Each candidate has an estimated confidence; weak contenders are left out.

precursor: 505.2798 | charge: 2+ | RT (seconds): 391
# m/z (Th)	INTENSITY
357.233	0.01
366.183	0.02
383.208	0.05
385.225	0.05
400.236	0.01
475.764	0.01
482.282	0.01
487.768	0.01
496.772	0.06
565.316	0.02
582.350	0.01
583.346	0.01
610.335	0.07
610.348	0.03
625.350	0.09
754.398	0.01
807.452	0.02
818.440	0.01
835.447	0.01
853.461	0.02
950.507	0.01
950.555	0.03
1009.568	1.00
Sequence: RVEPQPQR, probability 0.99
Mods: none
Elemental formula: C42H72N16O13
Explained intensity: 89%
Backbone bonds with an ion: 6 of 7
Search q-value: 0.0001
Observed mass: 1008.545 Da
Ion assignments: 357.233: a3 | 383.208: y3-NH3 | 385.225: b3 | 400.236: y3 | 482.282: b4 | 496.772: parent-NH3++ | 610.335: b5 | 625.350: y5 | 754.398: y6 | 818.440: b7-NH3 | 835.447: b7 | 853.461: y7 | 1009.568: parent

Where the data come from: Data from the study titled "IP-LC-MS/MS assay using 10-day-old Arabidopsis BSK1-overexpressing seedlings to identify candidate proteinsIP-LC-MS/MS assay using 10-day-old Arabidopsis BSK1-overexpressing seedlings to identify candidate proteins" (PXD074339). The sample was obtained from Arabidopsis thaliana. The digestion used trypsin. The measurements used timsTOF Pro as the mass spectrometer and CID for fragmentation.